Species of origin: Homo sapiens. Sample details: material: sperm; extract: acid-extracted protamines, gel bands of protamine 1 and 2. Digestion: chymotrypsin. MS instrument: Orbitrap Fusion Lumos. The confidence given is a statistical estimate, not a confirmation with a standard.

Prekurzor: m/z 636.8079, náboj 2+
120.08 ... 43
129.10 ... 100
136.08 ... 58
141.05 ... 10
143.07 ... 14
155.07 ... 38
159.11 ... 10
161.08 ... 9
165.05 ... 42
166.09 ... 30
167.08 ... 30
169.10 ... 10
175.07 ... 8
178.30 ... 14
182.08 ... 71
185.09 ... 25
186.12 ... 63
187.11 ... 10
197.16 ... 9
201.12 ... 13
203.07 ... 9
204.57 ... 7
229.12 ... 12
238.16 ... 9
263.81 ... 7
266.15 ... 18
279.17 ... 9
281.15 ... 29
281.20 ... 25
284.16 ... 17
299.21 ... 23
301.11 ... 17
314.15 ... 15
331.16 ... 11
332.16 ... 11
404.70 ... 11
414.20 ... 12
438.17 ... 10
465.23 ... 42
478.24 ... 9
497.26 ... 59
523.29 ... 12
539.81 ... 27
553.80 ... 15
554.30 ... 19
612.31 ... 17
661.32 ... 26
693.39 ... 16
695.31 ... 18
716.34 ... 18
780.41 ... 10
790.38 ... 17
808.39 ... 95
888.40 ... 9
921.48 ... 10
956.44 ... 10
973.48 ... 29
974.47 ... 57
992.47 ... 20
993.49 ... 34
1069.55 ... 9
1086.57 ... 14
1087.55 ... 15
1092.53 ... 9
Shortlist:
1. SDKTTQFPSVY (99%)
Modifications: none
Chemical formula: C57H85N13O20
Monoisotopic mass: 1271.6034 Da
Mass error: -1.7 ppm
Bonds covered: 6 of 10
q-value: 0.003
Species: Homo sapiens
Order not fixed by the main ion series: S1-D2, T4-Q6, P8-S9
Identified fragments: y1 at 182.08, y2 at 281.15, y4 at 465.23, y5 at 612.31, b2 at 203.07, b3 at 331.16, b6 at 661.32, b7 at 808.39, b7^2+ at 404.70, b9 at 992.47, b4-H2O at 414.20, b7-H2O at 790.38, b8-NH3 at 888.40, b9-H2O at 974.47, a2 at 175.07, internal-PSV-H2O at 266.15, internal-PSV at 284.16, internal-FPS-H2O at 314.15, internal-FPS at 332.16, immonium F at 120.08, immonium Y at 136.08